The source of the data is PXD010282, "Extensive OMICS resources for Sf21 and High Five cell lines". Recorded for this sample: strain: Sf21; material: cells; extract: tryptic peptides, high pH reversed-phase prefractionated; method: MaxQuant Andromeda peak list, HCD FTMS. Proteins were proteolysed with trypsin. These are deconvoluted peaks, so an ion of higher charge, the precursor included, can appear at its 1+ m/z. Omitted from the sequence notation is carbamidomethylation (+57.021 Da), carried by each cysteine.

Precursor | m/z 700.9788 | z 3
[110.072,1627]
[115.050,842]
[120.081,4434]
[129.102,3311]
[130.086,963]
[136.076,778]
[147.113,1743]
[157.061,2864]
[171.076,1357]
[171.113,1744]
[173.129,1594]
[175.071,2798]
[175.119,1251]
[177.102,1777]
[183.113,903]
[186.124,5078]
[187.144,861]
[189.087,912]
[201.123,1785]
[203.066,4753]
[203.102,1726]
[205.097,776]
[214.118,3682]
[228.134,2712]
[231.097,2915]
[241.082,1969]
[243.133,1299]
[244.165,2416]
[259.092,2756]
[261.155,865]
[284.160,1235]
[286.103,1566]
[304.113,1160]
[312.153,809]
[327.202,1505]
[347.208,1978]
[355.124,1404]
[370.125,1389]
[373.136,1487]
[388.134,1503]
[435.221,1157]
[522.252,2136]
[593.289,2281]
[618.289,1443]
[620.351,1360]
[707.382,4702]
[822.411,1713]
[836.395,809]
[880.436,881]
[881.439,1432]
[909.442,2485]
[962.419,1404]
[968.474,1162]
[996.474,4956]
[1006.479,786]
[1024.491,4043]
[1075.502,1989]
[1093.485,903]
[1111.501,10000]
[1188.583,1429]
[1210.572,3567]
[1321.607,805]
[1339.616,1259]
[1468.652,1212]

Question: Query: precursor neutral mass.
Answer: Multiplying (m/z − 1.00728) by 3 gives a neutral mass of 2099.915 Da.

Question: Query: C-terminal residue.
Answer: K, lysine.

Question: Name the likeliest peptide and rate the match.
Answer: SDTSLEEEVN[Deamidated]SSDSGYRPK
Est. probability: 0.99

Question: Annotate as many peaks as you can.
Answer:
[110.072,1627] ?
[115.050,842] ?
[120.081,4434] ?
[129.102,3311] y1-18
[130.086,963] y1-17
[136.076,778] immonium Y
[147.113,1743] y1
[157.061,2864] ?
[171.076,1357] ?
[171.113,1744] ?
[173.129,1594] ?
[175.071,2798] a2
[175.119,1251] ?
[177.102,1777] ?
[183.113,903] ?
[186.124,5078] ?
[187.144,861] ?
[189.087,912] ?
[201.123,1785] ?
[203.066,4753] b2
[203.102,1726] ?
[205.097,776] ?
[214.118,3682] ?
[228.134,2712] ?
[231.097,2915] ?
[241.082,1969] ?
[243.133,1299] ?
[244.165,2416] y2
[259.092,2756] ?
[261.155,865] ?
[284.160,1235] ?
[286.103,1566] b3-18
[304.113,1160] b3
[312.153,809] ?
[327.202,1505] ?
[347.208,1978] ?
[355.124,1404] ?
[370.125,1389] EEE-18 internal
[373.136,1487] b4-18
[388.134,1503] EEE internal
[435.221,1157] ?
[522.252,2136] ?
[593.289,2281] ?
[618.289,1443] ?
[620.351,1360] y5
[707.382,4702] y6
[822.411,1713] y7
[836.395,809] ?
[880.436,881] ?
[881.439,1432] ?
[909.442,2485] y8
[962.419,1404] ?
[968.474,1162] ?
[996.474,4956] y9
[1006.479,786] ?
[1024.491,4043] ?
[1075.502,1989] ?
[1093.485,903] y10-18
[1111.501,10000] y10
[1188.583,1429] ?
[1210.572,3567] y11
[1321.607,805] y12-18
[1339.616,1259] y12
[1468.652,1212] y13

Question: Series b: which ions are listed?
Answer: b2 and b3.

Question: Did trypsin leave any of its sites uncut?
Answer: It has none.